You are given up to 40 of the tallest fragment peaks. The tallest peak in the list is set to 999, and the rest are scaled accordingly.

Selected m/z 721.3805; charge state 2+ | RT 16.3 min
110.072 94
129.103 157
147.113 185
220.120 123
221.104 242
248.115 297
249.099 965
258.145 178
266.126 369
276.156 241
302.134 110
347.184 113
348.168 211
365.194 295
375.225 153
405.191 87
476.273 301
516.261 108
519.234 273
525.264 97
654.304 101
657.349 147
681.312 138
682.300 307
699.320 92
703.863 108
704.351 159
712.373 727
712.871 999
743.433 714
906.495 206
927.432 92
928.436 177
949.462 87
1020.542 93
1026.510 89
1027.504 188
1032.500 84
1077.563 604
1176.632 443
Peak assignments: y1 = 147.113; y2 = 276.156; y3 = 375.225; y4 = 476.273; y7 = 743.433; y8 = 906.495; y9 = 1020.542; y10 = 1077.563; y11 = 1176.632; y12²⁺ = 657.349; b2 = 266.126; b3 = 365.194; b6 = 699.320; y1-H2O = 129.103; y2-H2O = 258.145; b2-H2O = 248.115; b2-NH3 = 249.099; b3-H2O = 347.184; b3-NH3 = 348.168; b4-NH3 = 405.191; b5-NH3 = 519.234; b6-H2O = 681.312; b6-NH3 = 682.300; b9-NH3 = 949.462; b10-H2O²⁺ = 525.264; prec-H2O²⁺ = 712.373; prec-NH3²⁺ = 712.871; immonium H = 110.072
Matches:
#1 QHVGNYPGITVEK [confident]
Formula: C64H100N18O20 | Theoretical neutral mass: 1440.7361 Da | Mass error: +7.2 ppm | Explained intensity: 84% | Cleavages seen: 10 of 12 | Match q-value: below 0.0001 | From protein: Ferrous iron transport protein B (feoB, Q728N2) | Residues: 29-41 | Taxon: Nitratidesulfovibrio vulgaris | Neutral mass: 1440.746 Da | Residues whose order the peaks leave open: P7-I9

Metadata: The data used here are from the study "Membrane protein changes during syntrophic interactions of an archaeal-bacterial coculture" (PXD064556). The study's record names Nitratidesulfovibrio vulgaris str. Hildenborough and Methanococcus maripaludis S2. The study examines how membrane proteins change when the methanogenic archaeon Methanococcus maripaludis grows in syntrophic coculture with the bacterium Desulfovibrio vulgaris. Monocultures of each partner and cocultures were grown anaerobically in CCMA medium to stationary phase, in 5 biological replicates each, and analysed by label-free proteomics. Experimental condition: material: whole cells; medium: CCMA medium, anaerobic, 37 °C; time: stationary phase. Digested with trypsin. Spectra from Orbitrap Exploris 480, fragmentation method HCD.